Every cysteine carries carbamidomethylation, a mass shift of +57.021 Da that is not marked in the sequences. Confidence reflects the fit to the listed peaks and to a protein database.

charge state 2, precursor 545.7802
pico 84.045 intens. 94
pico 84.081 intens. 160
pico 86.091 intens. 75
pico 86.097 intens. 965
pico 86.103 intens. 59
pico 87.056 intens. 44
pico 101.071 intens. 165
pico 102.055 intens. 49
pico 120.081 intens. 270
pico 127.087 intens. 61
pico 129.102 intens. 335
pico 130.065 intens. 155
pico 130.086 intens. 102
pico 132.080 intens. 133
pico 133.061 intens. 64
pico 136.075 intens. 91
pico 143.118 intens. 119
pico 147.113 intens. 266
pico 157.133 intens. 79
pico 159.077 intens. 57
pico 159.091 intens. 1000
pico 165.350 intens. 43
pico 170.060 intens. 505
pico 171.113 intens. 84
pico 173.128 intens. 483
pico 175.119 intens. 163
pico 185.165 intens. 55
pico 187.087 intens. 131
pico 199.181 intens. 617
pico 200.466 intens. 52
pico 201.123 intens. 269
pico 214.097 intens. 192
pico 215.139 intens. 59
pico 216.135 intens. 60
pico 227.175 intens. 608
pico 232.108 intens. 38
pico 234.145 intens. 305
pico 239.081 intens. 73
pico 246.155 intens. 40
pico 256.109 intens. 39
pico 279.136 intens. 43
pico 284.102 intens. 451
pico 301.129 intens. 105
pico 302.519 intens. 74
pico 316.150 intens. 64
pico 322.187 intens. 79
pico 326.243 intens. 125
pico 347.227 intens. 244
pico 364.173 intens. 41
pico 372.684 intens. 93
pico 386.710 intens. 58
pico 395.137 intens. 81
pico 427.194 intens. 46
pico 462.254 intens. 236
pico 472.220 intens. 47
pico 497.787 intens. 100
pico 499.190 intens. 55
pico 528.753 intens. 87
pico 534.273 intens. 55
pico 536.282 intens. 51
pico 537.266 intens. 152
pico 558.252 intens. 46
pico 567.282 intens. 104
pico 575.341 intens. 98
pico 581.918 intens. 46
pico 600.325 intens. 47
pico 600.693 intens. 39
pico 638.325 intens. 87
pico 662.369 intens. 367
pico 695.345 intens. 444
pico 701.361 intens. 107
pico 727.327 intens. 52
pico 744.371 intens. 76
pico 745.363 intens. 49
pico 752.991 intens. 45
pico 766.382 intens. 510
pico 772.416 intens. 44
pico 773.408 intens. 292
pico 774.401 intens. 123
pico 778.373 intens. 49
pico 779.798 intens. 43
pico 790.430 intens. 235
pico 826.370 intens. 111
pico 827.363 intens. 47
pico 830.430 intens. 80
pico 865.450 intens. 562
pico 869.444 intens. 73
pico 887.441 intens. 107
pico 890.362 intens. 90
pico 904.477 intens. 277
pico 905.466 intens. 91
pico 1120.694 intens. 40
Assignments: 147.113 [y(1) +K], 234.145 [y(2) +S], 347.227 [y(3) +L], 462.254 [y(4) +D], 575.341 [y(5) +I], 662.369 [y(6) +S], 790.430 [y(7) +Q], 904.477 [y(8) +N], 301.129 [b(2) +WN], 129.102 [y(1)-H2O], 130.086 [y(1)-NH3], 216.135 [y(2)-H2O], 772.416 [y(7)-H2O], 773.408 [y(7)-NH3], 386.710 [y(7)-H2O(2+)], 887.441 [y(8)-NH3], 284.102 [b(2)-NH3], 499.190 [b(4)-NH3], 537.266 [precursor-NH3(2+)], 316.150 [int SID], 84.045 [Q-NH3 immonium], 84.081 [K-NH3 immonium], 86.097 [L/I immonium], 87.056 [N immonium], 101.071 [Q immonium], 159.091 [W immonium]
Candidate: WNQSIDLSK 99%
Mods: none | Molecular formula: C48H75N13O16 | Theoretical neutral mass: 1089.5455 Da | Protein: Uncharacterized protein (CAUS1442_LOCUS6084, A0A7R9WU60) | Position in protein: 142-150 | Taxon: Craspedostauros australis

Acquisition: The sample was obtained from Craspedostauros australis. Conditions of this sample: material: frustule (cell wall) extract. Protein cleavage by trypsin. The experiment used Q Exactive HF as its mass spectrometer.